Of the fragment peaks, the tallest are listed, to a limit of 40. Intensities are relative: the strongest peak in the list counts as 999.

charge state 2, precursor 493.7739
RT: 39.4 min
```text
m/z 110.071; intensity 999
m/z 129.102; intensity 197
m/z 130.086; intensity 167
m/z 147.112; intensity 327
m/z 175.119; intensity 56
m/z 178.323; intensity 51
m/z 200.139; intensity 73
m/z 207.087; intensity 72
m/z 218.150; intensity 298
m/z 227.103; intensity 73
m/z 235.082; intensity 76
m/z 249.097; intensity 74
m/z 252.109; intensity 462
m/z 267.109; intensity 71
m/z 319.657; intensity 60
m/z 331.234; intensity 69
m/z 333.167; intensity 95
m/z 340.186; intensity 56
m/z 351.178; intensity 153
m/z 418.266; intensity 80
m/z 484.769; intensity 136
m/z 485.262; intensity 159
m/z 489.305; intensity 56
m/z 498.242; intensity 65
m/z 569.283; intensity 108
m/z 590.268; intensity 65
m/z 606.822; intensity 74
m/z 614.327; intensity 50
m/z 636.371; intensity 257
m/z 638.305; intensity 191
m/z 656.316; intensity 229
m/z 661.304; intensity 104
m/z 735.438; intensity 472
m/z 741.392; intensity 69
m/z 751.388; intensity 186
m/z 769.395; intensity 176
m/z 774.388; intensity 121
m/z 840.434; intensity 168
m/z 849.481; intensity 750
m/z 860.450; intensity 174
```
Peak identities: 110.071: immonium H; 129.102: y1-H2O; 130.086: y1-NH3; 147.112: y1; 200.139: y2-H2O; 218.150: y2; 235.082: b2-NH3; 252.109: b2; 319.657: b6-H2O 2+; 331.234: y3; 333.167: b3-H2O; 351.178: b3; 418.266: y4; 484.769: prec-H2O 2+; 485.262: prec-NH3 2+; 489.305: y5; 498.242: b4; 569.283: b5; 636.371: y6; 638.305: b6-H2O; 656.316: b6; 735.438: y7; 751.388: b7-H2O; 769.395: b7; 840.434: b8; 849.481: y8
Proposed sequence: HNVFASLAK
Estimated confidence: near certain
Mods: none
Mass error: -1.3 ppm
Matched intensity: 84%
Bonds covered: 8 of 8
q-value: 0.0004
Observed mass: 985.533 Da
Residues the ladder does not order: none

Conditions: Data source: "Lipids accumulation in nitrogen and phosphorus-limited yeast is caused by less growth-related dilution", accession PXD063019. Species listed for the study: Yarrowia lipolytica and Rhodotorula toruloides. Conditions of this sample: strain: IFO0880; material: cells; method: label-free data-dependent acquisition, Orbitrap Fusion Lumos. Proteins were proteolysed with trypsin. Fragmentation by HCD.